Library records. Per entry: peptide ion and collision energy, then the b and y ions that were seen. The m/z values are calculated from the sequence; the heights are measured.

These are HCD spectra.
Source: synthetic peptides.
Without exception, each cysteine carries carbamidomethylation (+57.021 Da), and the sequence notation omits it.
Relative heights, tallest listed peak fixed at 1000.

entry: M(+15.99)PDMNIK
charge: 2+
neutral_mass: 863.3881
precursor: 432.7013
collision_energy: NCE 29
mz: [147.113, 245.095, 260.197, 359.184, 360.122, 374.240, 491.163, 505.280, 605.206, 620.307, 717.360]
relInt: [1000, 260, 740, 410, 20, 170, 20, 290, 60, 420, 700]
assignment: ["y1+", "b2+", "y2+", "y6++", "b3+", "y3+", "b4+", "y4+", "b5+", "y5+", "y6+"]

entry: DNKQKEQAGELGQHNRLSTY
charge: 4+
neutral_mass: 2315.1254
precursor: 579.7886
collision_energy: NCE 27
mz: [182.081, 283.129, 445.728, 594.810, 611.970, 653.661, 678.675, 687.842, 696.359, 712.358, 723.360, 753.389]
relInt: [1000, 200, 400, 200, 200, 400, 200, 600, 600, 400, 600, 400]
assignment: ["y1+", "y2+", "y7++", "y10++", "b16+++", "y17+++", "b18+++", "y12++", "y18+++", "b19+++", "y13++", "y6+"]

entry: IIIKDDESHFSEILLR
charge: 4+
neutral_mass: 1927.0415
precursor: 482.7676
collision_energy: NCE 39
mz: [175.119, 201.147, 227.175, 288.203, 340.259, 401.287, 472.233, 507.790, 514.371, 526.275, 530.270, 551.306, 599.809, 615.828, 643.325, 643.414, 673.341, 698.408, 707.846, 730.446, 730.854, 794.902, 851.444, 877.514, 914.483, 1014.573, 1051.542, 1101.605, 1230.648, 1345.675, 1460.702]
relInt: [920, 30, 570, 800, 10, 1000, 30, 200, 420, 140, 50, 90, 40, 40, 40, 230, 110, 20, 30, 1000, 310, 350, 30, 840, 70, 190, 30, 160, 50, 50, 60]
assignment: ["y1+", "y3++", "b2+", "y2+", "b3+", "y3+", "b12+++", "y8++", "y4+", "b9++", "y13+++", "y9++", "b10++", "y10++", "b11++", "y5+", "y11++", "b6+", "b12++", "y6+", "y12++", "y13++", "y14++", "y7+", "b8+", "y8+", "b9+", "y9+", "y10+", "y11+", "y12+"]

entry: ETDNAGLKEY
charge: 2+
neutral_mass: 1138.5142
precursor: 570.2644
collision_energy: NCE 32
mz: [182.081, 231.098, 311.124, 346.124, 439.219, 460.167, 531.205, 552.303, 588.226, 609.324, 680.361, 701.310, 794.404, 829.405, 909.431, 958.448, 1010.479]
relInt: [840, 170, 100, 50, 1000, 40, 90, 170, 30, 670, 340, 20, 180, 30, 250, 70, 60]
assignment: ["y1+", "b2+", "y2+", "b3+", "y3+", "b4+", "b5+", "y4+", "b6+", "y5+", "y6+", "b7+", "y7+", "b8+", "y8+", "b9+", "y9+"]

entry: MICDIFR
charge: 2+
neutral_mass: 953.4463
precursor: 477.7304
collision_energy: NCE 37
mz: [175.119, 245.132, 322.187, 435.271, 550.298, 710.329, 823.413]
relInt: [320, 60, 110, 460, 210, 1000, 210]
assignment: ["y1+", "b2+", "y2+", "y3+", "y4+", "y5+", "y6+"]